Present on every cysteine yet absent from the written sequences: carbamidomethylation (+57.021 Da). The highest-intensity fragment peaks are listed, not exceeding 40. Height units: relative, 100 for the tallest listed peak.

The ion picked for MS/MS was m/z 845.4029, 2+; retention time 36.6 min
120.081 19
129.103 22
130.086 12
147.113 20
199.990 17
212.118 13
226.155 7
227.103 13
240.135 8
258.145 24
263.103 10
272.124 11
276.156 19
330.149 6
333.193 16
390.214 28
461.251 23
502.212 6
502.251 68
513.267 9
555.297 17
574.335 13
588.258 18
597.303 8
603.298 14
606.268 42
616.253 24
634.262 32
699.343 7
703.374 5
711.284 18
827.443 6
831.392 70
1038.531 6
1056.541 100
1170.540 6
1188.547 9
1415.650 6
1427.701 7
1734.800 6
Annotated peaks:
m/z 1056.54: y9
m/z 831.39: y7
m/z 502.25: y4
m/z 606.27: a5
m/z 634.26: b5
m/z 258.15: y2-18
m/z 616.25: b5-18
m/z 129.10: y1-18
m/z 147.11: y1
m/z 276.16: y2
m/z 120.08: immonium F
m/z 555.30: internal-PKPMT
m/z 603.30: y5
m/z 227.10: internal-PE
m/z 130.09: y1-17
m/z 263.10: b2
m/z 1188.55: b10
m/z 597.30: y10^2+
m/z 226.16: internal-PK
m/z 1427.70: y12
m/z 330.15: internal-PMT
m/z 1170.54: b10-18
m/z 1038.53: y9-18
Possible identities:
1) FDFSHPKPMTPEEK [99%]
PTMs: none
Molecular formula: C77H112N18O23S
Mass error: +2.6 ppm
Explained intensity: 73%
Backbone bonds with an ion: 8 of 13
Source protein: Alanine--tRNA ligase (alaS, A0A0B7GYM9)
Protein positions: 495-508
Observed mass: 1688.791 Da
Order not shown by the fragments: F1-D2, F3-S4, P6-K7, P8-M9, P11-E12

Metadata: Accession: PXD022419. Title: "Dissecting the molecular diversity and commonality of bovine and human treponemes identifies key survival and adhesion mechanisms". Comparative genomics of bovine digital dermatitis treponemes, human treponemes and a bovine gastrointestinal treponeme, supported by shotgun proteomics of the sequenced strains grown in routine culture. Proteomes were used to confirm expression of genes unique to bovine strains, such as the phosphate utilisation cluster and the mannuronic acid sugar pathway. Digestion of the proteins employed trypsin. These spectra were measured on Q Exactive.